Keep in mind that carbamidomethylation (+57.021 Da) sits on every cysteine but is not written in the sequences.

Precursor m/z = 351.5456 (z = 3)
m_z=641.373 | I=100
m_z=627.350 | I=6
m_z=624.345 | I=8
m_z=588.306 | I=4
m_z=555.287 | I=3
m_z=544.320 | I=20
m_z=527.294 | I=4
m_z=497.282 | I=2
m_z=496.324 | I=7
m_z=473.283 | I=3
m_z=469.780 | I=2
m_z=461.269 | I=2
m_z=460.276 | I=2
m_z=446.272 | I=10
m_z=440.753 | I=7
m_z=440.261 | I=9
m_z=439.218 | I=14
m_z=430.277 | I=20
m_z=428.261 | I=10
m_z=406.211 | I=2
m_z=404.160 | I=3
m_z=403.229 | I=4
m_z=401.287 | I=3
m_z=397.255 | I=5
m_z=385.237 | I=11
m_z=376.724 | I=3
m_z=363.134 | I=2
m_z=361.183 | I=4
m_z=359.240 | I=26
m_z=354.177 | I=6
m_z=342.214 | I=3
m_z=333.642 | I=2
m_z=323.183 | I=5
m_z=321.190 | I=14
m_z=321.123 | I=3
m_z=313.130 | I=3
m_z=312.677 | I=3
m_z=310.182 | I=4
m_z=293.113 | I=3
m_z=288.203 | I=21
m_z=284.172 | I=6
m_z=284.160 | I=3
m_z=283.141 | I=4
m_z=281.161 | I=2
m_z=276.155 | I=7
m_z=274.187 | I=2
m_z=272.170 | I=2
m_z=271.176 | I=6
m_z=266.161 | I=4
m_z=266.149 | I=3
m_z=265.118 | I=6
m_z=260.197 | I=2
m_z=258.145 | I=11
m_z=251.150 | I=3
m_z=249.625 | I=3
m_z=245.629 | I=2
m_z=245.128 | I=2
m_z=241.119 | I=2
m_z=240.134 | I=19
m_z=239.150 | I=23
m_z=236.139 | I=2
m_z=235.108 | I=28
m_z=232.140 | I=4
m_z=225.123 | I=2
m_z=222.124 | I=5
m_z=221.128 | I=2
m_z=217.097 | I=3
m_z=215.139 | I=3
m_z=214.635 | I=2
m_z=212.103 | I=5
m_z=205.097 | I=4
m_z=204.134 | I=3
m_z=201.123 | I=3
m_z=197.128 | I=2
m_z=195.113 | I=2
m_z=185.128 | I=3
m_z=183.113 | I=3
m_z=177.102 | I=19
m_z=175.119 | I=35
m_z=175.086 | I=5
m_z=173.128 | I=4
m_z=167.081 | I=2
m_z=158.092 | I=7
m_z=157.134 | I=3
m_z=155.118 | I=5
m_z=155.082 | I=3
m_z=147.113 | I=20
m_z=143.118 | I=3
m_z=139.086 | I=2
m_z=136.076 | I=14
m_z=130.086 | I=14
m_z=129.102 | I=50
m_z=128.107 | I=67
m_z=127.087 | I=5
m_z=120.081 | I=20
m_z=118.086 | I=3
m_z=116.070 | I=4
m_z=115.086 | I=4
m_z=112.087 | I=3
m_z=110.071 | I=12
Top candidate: [+42.0106]-LQKPNAAIR, probability 99%
Mods: acetylation on the N-terminus | Formula: C46H81N15O13 | Monoisotopic mass: 1051.6138 Da | Share of listed intensity explained: 45% | Bond coverage: 7 of 8 | Neutral mass: 1051.615 Da
Peaks accounted for: 641.37 -> y6 | 128.11 -> a1 | 175.12 -> y1 | 359.24 -> y3 | 288.20 -> y2 | 544.32 -> y5 | 430.28 -> y4 | 321.19 -> y6(2+) | 385.24 -> y7(2+) | 624.35 -> y6-17 | 440.75 -> y8-17(2+) | 158.09 -> y1-17 | 271.18 -> y2-17 | 354.18 -> int(PNAA) | 212.10 -> int(PN) | 283.14 -> int(PNA) | 527.29 -> y5-17 | 112.09 -> immonium R-17 | 157.13 -> int(AI-28) | 266.15 -> b2-18 | 312.68 -> y6-17(2+) | 284.16 -> b2 | 342.21 -> y3-17 | 376.72 -> y7-17(2+) | 185.13 -> int(AI)

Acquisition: Organism: Homo sapiens. Protease used: trypsin. Frag. method: HCD.